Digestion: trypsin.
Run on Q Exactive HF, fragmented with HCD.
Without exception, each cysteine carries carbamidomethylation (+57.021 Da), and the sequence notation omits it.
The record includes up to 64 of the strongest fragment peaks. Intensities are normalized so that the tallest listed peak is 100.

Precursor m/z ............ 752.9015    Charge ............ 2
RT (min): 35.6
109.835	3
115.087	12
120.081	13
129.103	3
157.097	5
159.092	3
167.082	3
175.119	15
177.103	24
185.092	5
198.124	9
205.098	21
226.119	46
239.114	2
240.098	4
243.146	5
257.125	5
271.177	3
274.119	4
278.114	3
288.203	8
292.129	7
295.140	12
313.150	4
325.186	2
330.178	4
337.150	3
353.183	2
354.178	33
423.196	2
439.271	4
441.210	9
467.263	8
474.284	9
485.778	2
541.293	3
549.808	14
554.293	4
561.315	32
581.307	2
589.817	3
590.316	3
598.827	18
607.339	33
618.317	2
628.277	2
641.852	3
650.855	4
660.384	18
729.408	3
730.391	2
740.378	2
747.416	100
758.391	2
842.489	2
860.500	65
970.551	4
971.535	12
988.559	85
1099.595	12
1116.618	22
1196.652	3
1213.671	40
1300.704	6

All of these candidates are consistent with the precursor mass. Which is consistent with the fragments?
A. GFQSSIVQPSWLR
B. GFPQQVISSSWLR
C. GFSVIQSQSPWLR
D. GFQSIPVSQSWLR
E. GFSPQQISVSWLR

Choice E, GFSPQQISVSWLR. Series b and y, matched ions: 7 for A, 7 for B, 9 for C, 7 for D and 16 for E.

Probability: 99%
Peak labels:
- y1+, 175.119
- y2+, 288.203
- y3+, 474.284
- y4+, 561.315
- y5+, 660.384
- y6+, 747.416
- y7+, 860.500
- y8+, 988.559
- y9+, 1116.618
- y10+, 1213.671
- y10++, 607.339
- y11+, 1300.704
- y11++, 650.855
- b2+, 205.098
- b3+, 292.129
- b7+, 758.391
- y2-NH3+, 271.177
- y6-H2O+, 729.408
- y6-NH3+, 730.391
- y7-H2O+, 842.489
- y8-H2O+, 970.551
- y8-NH3+, 971.535
- y8-H2O++, 485.778
- y9-NH3+, 1099.595
- y9-H2O++, 549.808
- y10-NH3+, 1196.652
- y10-NH3++, 598.827
- y11-H2O++, 641.852
- b3-H2O+, 274.119
- b6-NH3+, 628.277
- b7-H2O+, 740.378
- a2+, 177.103
- int. SP-CO, 157.097
- int. SP-H2O, 167.082
- int. SP, 185.092
- int. PQ-CO, 198.124
- int. PQ, 226.119
- int. QQ, 257.125
- int. SPQ-H2O, 295.140
- int. SPQ, 313.150
- int. PQQ, 354.178
- int. SPQQ, 441.210
- int. PQQI, 467.263
- int. PQQIS, 554.293
- Imm-F, 120.081
- Imm-W, 159.092